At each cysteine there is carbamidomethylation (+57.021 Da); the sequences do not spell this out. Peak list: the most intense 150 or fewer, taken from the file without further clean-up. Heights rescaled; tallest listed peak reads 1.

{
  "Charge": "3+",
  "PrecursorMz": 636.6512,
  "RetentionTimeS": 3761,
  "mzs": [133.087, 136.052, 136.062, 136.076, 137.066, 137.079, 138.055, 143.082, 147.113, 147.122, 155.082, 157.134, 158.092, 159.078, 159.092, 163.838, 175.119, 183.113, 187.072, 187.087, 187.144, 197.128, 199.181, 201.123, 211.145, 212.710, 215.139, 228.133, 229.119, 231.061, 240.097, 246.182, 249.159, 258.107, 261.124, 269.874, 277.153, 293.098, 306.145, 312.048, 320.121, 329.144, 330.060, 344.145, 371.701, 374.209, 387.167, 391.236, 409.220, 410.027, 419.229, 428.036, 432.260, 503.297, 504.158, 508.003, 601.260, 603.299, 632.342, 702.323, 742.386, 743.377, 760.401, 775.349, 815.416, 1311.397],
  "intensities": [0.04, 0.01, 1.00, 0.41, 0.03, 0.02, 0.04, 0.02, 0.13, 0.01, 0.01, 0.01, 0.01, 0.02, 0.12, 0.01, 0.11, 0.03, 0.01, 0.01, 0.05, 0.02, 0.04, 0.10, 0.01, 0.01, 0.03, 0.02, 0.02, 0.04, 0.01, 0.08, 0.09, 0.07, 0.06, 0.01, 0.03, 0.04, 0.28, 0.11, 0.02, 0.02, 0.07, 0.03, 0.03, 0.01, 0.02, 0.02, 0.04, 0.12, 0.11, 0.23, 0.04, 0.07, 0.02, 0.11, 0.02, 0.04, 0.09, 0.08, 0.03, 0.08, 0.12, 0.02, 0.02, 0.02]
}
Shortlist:
* AAYLIDDASDIQEAWVK (prob. 0.99)
Mods: none
Monoisotopic mass: 1906.9313 Da
Backbone bonds with an ion: 9 of 16
Precursor neutral mass: 1906.932 Da
Fragment ions:
136.076,imm Y
137.079,imm Y 13C
143.082,b2
147.113,y1
159.092,imm W
246.182,y2
306.145,b3
329.144,internal QEA
344.145,internal IDD
371.701,y6-H2O²⁺
387.167,internal EAW
391.236,a4
419.229,b4
432.260,y3
503.297,y4
632.342,y5
742.386,y6-H2O
743.377,y6-NH3
760.401,y6

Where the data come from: The digest was prepared with trypsin.